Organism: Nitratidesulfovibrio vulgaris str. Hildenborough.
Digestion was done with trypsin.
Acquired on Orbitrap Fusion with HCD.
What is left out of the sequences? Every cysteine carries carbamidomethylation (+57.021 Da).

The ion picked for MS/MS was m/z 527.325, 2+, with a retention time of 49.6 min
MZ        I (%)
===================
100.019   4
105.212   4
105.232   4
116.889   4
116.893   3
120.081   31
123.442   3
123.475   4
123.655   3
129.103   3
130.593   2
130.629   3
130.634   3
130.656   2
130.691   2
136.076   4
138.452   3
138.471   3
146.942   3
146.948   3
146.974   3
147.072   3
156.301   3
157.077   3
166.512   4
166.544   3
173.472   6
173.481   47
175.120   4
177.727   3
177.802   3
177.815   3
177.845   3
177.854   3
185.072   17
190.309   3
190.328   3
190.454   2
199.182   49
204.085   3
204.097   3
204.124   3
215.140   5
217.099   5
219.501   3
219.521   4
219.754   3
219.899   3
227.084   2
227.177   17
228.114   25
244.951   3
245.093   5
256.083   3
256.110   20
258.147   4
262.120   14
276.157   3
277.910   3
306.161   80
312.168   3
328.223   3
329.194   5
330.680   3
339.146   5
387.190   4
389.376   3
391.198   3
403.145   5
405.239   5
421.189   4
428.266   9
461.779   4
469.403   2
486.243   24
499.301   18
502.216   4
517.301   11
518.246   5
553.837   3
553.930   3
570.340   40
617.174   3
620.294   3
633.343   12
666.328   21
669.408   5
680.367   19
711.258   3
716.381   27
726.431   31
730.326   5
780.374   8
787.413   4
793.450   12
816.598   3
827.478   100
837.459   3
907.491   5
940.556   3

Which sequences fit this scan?
LLTGVAAVGPR (0.99)

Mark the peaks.
- 827.478: y9
- 199.182: a2
- 570.340: y6
- 726.431: y8
- 499.301: y5
- 227.177: b2
- 428.266: y4
- 329.194: y3
- 405.239: y9-H2O++
- 669.408: y7
- 461.779: y10-H2O++
- 175.120: y1
- 258.147: internal TGV
- 312.168: y3-NH3
- 328.223: b3
- 940.556: y10
Looks chimeric with: FNIYIQEK, charge 2, m/z 527.78; its peaks: b2 262.120, y2 276.157, y4 517.301, y5 680.367, y6 793.450, y7 907.491